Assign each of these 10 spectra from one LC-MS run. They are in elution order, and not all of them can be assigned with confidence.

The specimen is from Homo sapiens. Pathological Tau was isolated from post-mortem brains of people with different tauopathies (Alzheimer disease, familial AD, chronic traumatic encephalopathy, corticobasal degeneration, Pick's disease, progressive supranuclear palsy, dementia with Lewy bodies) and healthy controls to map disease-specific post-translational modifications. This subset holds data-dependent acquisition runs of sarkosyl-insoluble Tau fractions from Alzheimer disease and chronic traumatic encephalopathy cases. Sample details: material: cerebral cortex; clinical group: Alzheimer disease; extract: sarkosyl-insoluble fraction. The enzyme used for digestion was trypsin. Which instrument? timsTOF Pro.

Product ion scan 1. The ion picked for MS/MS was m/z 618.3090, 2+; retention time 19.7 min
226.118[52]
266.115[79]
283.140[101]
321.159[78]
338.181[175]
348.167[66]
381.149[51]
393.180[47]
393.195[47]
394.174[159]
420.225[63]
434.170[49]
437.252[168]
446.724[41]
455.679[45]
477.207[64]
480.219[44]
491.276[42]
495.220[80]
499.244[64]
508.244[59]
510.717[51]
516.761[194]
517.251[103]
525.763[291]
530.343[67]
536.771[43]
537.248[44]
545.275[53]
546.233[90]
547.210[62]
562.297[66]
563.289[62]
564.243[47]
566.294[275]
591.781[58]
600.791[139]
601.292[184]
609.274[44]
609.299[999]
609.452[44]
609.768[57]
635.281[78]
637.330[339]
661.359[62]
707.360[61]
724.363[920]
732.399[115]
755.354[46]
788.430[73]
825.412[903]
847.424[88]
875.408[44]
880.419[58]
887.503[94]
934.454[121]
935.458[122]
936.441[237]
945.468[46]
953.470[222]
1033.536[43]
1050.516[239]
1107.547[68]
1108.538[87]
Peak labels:
338.181	y2+
437.252	y3+
566.294	y4+
637.330	y5+
724.363	y6+
825.412	y7+
953.470	y8+
1050.516	y9+
525.763	y9++
1107.547	y10+
283.140	b3+
321.159	y2-NH3+
420.225	y3-NH3+
935.458	y8-H2O+
936.441	y8-NH3+
516.761	y9-H2O++
517.251	y9-NH3++
545.275	y10-H2O++
266.115	b3-NH3+
394.174	b4-NH3+
495.220	b5-NH3+
880.419	b9-H2O+
609.299	precursor-H2O++
226.118	int PQ
Candidate sequences:
1. QGPQTSAEVYR | firm, 99%
Organism: Homo sapiens

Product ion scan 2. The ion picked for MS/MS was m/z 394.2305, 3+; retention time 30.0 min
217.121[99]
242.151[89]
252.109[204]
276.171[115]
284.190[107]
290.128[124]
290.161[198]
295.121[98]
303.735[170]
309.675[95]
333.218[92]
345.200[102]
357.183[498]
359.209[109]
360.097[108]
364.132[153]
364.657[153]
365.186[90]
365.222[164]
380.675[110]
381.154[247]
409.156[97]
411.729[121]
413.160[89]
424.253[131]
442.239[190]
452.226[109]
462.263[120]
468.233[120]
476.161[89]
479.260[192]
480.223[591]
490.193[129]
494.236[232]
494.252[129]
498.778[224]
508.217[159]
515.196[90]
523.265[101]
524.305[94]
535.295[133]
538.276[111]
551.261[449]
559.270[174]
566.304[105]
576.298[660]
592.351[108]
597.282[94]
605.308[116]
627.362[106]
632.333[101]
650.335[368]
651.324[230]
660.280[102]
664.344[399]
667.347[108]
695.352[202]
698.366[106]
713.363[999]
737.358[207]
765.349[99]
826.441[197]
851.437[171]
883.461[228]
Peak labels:
333.218	y3+
462.263	y4+
576.298	y5+
713.363	y6+
357.183	y6++
826.441	y7+
883.461	y8+
442.239	y8++
498.778	y9++
217.121	y2-NH3+
559.270	y5-NH3+
695.352	y6-H2O+
381.154	int HNE
480.223	int HNEV
494.236	int IHNE
Candidate sequences:
1. AILGIHNEVSK | firm, 99%
Organism: Homo sapiens

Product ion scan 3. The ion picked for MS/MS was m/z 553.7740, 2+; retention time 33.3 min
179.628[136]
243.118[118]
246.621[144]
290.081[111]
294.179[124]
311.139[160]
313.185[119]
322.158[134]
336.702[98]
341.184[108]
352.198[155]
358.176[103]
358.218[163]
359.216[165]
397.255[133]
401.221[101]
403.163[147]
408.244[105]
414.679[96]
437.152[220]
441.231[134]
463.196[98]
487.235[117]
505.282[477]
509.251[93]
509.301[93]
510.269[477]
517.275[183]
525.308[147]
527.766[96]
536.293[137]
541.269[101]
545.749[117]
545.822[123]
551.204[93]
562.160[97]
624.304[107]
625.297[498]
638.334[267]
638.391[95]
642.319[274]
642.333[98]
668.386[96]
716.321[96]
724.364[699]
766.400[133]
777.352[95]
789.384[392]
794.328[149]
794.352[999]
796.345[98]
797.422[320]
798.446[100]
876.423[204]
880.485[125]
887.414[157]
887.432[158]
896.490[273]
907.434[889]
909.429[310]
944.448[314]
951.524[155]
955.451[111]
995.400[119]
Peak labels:
505.282	y4+
794.352	y6+
907.434	y7+
313.185	b3+
487.235	b4+
341.184	y3-NH3+
509.251	y8-H2O++
403.163	int LC[Propionamide]D
437.152	int C[Propionamide]DF
Candidate sequences:
1. AQLC[Propionamide]DFNPK | good, 95%
Organism: Homo sapiens

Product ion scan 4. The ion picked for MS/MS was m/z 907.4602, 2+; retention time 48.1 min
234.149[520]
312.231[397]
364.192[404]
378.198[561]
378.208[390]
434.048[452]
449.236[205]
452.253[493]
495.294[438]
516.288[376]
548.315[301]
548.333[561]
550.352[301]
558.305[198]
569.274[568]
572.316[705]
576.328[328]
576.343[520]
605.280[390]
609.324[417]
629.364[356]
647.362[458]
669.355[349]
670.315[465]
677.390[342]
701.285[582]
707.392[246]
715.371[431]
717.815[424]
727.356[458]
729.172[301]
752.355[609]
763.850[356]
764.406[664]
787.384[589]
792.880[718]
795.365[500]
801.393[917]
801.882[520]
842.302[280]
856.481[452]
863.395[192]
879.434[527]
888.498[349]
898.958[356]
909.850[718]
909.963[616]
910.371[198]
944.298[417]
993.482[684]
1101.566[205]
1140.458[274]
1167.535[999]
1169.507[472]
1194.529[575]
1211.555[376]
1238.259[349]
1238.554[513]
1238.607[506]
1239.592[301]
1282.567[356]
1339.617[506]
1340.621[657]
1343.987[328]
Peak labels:
234.149	y2+
707.392	y7+
764.406	y8+
879.434	y9+
993.482	y10+
1167.535	y11+
1238.554	y12+
1339.617	y13+
670.315	y13++
801.393	y15++
312.231	b3+
576.343	b5+
1194.529	b11+
629.364	b6-H2O+
898.958	precursor-NH3++
1340.621	y13+ isotope
Candidate sequences:
1. IVVYTAC[Propionamide]NN[Deamidated]GSSSVISK | firm, 98%
Organism: Homo sapiens

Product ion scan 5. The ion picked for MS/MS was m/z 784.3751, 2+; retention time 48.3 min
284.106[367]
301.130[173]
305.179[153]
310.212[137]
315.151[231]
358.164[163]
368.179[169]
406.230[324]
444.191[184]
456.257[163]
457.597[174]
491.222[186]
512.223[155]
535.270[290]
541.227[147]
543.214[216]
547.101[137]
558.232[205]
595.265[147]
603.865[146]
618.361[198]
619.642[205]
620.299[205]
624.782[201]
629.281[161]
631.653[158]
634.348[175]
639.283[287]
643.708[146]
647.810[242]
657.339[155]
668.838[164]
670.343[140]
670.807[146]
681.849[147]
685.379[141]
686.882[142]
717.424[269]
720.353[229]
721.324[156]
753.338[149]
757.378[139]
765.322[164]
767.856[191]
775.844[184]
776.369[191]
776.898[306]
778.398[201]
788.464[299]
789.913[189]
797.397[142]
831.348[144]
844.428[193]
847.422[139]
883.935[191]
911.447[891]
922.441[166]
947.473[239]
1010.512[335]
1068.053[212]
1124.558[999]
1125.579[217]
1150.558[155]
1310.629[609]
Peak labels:
305.179	y3+
406.230	y4+
535.270	y5+
634.348	y6+
797.397	y7+
911.447	y8+
1010.512	y9+
1124.558	y10+
1310.629	y11+
444.191	b3+
558.232	b4+
639.283	b5-H2O+
753.338	b6-H2O+
491.222	int NVNY
Candidate sequences:
1. EQWNVNYVETSAK | firm, 99%
Organism: Homo sapiens

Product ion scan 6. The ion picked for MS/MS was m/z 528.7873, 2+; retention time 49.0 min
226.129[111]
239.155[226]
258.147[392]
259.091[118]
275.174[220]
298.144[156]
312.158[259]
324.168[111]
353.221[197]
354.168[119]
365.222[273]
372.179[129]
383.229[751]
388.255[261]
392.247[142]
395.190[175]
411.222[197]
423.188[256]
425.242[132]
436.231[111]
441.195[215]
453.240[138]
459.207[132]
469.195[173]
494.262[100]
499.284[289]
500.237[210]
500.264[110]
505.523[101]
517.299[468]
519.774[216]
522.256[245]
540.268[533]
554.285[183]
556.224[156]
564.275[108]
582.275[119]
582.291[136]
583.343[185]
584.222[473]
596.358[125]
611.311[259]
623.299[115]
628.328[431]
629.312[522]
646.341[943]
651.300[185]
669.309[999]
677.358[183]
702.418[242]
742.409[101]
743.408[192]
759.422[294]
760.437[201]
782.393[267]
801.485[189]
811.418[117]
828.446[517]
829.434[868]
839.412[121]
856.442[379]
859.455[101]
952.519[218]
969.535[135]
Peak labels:
275.174	y2+
388.255	y3+
517.299	y4+
646.341	y5+
759.422	y6+
828.446	y7+
298.144	b3+
411.222	b4+
540.268	b5+
669.309	b6+
782.393	b7+
258.147	y2-NH3+
499.284	y4-H2O+
628.328	y5-H2O+
629.312	y5-NH3+
811.418	y7-NH3+
522.256	b5-H2O+
651.300	b6-H2O+
383.229	a4+
519.774	precursor-H2O++
259.091	int EE
312.158	int S[Dehydrated]LE
354.168	int LEE-H2O
372.179	int LEE
425.242	int LS[Dehydrated]LE
441.195	int S[Dehydrated]LEE
500.237	int EEIQ
Candidate sequences:
1. DLS[Dehydrated]LEEIQK | good, 90%

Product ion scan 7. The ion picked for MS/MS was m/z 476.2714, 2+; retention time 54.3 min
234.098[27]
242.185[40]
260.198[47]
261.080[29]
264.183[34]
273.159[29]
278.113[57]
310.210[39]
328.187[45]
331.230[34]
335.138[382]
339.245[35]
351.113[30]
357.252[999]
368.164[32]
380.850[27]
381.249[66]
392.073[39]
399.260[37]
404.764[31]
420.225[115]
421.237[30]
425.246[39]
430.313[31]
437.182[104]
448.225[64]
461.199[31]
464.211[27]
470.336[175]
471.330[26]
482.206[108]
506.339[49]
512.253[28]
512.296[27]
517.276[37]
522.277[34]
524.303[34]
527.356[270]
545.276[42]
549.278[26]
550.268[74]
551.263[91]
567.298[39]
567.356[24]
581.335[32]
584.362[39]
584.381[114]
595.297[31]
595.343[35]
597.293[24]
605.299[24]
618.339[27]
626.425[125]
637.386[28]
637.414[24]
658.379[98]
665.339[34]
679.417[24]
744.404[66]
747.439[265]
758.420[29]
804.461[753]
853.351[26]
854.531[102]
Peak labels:
260.198	y2+
357.252	y3+
470.336	y4+
584.381	y5+
747.439	y6+
804.461	y7+
368.164	b3+
482.206	b4+
595.297	b5+
242.185	y2-H2O+
567.356	y5-NH3+
567.298	a5+
278.113	int YN
335.138	int GYN
Candidate sequences:
1. FGYNIPLK | firm, 99%
Organism: Homo sapiens

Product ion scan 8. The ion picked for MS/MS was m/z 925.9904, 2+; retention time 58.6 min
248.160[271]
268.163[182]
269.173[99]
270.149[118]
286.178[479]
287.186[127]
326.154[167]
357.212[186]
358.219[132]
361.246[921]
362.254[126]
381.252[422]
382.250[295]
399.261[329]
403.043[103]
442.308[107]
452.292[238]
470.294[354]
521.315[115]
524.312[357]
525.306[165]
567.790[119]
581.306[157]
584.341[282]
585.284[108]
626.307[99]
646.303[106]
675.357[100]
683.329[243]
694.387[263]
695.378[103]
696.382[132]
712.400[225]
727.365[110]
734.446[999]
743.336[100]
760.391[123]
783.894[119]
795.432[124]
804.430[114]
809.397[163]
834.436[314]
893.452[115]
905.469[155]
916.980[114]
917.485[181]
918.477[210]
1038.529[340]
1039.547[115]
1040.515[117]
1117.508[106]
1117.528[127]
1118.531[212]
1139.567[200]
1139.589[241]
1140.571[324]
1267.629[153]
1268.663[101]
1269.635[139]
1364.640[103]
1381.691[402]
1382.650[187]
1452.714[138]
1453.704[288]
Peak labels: none made
Candidate sequences: no confident match

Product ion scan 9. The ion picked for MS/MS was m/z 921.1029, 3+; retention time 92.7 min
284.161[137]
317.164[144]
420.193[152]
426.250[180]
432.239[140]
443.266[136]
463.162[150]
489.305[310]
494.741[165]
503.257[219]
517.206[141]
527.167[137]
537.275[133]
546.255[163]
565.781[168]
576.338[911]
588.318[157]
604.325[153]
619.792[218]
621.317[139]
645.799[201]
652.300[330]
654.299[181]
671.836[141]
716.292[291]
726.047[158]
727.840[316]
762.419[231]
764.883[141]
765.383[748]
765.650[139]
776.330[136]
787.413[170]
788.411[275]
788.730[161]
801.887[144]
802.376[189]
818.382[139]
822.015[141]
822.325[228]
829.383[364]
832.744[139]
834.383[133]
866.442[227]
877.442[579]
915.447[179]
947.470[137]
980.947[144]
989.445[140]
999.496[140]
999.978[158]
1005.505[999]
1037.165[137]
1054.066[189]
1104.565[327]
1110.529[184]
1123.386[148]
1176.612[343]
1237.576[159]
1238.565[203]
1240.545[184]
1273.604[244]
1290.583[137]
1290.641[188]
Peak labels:
489.305	y4+
576.338	y5+
762.419	y6+
877.442	y7+
1005.505	y8+
503.257	y8++
1104.565	y9+
537.275	b4+
652.300	b5+
765.383	b6+
866.442	b7+
1238.565	b10+
494.741	y8-NH3++
818.382	y14-NH3++
915.447	precursor-NH3+++
517.206	int QDWS
Candidate sequences:
1. ILM[Oxidation]YDITNEESFNAVQDWSTQIK | firm, 99%

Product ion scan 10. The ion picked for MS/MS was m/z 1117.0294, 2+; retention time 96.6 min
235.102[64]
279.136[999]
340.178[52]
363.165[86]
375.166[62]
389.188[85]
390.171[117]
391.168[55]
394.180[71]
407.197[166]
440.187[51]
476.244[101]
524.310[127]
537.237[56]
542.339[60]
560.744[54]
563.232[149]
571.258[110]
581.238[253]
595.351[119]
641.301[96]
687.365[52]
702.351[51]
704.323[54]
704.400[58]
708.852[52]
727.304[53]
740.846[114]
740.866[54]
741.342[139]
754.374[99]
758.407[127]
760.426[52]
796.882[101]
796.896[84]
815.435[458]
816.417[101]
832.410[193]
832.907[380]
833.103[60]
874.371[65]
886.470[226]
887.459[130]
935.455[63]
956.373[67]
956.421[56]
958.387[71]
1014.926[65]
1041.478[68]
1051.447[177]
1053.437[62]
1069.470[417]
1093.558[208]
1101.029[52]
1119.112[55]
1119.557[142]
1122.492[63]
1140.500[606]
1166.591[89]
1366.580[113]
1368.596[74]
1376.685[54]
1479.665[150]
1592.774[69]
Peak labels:
279.136	y2+
407.197	y3+
641.301	y5+
754.374	y6+
1093.558	y9+
581.238	b5+
956.373	b8+
1069.470	b9+
1140.500	b10+
1366.580	b12+
1479.665	b13+
1592.774	b14+
390.171	y3-NH3+
563.232	b5-H2O+
1051.447	b9-H2O+
1122.492	b10-H2O+
1041.478	a9+
363.165	int AYQ
524.310	int PEIIA
Candidate sequences:
1. TFC[Propionamide]GTPDYIAPEIIAYQPY | firm, 99%